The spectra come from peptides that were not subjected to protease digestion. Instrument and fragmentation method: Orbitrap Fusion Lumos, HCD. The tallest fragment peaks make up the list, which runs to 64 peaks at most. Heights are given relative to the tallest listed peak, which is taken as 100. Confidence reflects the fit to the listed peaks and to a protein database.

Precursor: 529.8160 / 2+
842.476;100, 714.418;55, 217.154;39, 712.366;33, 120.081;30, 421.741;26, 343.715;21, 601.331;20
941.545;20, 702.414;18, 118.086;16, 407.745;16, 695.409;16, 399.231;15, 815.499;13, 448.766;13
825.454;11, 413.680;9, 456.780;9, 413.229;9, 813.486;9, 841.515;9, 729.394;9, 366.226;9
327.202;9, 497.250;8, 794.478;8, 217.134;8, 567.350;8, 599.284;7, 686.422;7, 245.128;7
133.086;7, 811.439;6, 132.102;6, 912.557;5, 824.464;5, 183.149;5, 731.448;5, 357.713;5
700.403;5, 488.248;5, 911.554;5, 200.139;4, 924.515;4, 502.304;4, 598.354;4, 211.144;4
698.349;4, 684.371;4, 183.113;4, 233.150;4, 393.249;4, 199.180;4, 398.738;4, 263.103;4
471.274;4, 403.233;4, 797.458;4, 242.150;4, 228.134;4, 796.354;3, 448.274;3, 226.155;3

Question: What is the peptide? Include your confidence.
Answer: FPKDLIQVV, probability 99%

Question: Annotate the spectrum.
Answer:
b7 842.476
b6 714.418
y2 217.154
imm F 120.081
b7++ 421.741
b5 601.331
b8 941.545
y1 118.086
internal-PKDLIQ 695.409
b7-NH3 825.454
b7-NH3++ 413.229
y3-H2O 327.202
a2 217.134
internal-PKDLI 567.350
a6 686.422
b2 245.128
b7-H2O 824.464
b6++ 357.713
b4 488.248
y8 911.554
internal-QV-CO 200.139
b8-NH3 924.515
b8++ 471.274
internal-IQ 242.150
internal-QV 228.134
internal-PK 226.155

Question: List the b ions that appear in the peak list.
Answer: b2, b4, b5, b6, b7 and b8.